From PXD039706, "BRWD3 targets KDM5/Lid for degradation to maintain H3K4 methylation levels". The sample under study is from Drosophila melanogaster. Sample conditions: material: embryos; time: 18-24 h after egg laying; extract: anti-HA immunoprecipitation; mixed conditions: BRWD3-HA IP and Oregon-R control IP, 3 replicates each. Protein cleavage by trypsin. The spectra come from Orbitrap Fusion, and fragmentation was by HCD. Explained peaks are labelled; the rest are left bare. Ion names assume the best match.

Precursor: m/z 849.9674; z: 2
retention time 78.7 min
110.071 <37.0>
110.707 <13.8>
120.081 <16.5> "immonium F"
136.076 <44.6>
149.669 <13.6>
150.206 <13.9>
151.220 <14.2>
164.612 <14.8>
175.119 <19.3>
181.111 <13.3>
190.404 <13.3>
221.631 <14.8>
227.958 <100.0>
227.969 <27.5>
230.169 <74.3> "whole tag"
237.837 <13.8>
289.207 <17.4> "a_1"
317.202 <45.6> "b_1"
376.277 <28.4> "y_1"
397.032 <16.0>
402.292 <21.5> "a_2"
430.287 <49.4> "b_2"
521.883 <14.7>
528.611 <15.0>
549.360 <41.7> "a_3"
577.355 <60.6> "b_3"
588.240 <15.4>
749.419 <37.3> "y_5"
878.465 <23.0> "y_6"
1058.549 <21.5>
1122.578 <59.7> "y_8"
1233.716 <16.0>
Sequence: (+229.16)-SLFPFEGQGMK(+229.16) (firm, 99%)
Modifications: a TMT 6/10/11-plex tag on the N-terminus and a TMT 6/10/11-plex tag on K11
Chemical formula: C73[13C]8H125N15[15N]2O20S
Matched intensity: 51%
Cleavages seen: 6 of 10
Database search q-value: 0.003
Protein match: Karst, isoform E (kst, A8JNJ6)
Position in protein: 889-899
Protein's organism: Drosophila melanogaster
Order not fixed by the main ion series: P4-F5, G7-M10